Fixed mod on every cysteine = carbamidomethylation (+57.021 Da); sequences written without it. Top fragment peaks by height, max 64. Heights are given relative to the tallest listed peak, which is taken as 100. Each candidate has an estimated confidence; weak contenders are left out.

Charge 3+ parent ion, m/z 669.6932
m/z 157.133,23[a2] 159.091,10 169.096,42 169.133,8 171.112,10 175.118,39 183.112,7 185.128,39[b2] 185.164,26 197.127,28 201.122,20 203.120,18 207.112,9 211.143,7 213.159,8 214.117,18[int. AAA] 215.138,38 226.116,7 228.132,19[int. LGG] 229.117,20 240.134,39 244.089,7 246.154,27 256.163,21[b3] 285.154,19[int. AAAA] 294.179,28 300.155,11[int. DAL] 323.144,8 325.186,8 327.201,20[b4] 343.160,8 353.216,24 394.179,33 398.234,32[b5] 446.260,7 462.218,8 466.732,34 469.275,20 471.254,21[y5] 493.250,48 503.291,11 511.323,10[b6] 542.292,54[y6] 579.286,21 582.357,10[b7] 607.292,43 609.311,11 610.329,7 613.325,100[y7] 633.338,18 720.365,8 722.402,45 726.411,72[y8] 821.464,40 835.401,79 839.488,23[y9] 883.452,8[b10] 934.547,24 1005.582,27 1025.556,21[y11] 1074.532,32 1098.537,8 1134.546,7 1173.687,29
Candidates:
#1 IAAAALAADDVDALLAAD(-h2o)LGGK [more likely than not]
Observed mass: 2006.058 Da

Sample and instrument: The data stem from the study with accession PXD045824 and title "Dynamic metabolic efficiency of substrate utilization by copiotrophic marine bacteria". The study covers Alteromonas macleodii and Ruegeria pomeroyi DSS-3. Sample conditions: strain: DSS-3; material: cells; medium: glucose + acetate. For digestion, trypsin was used. Instrument of acquisition: Orbitrap Fusion.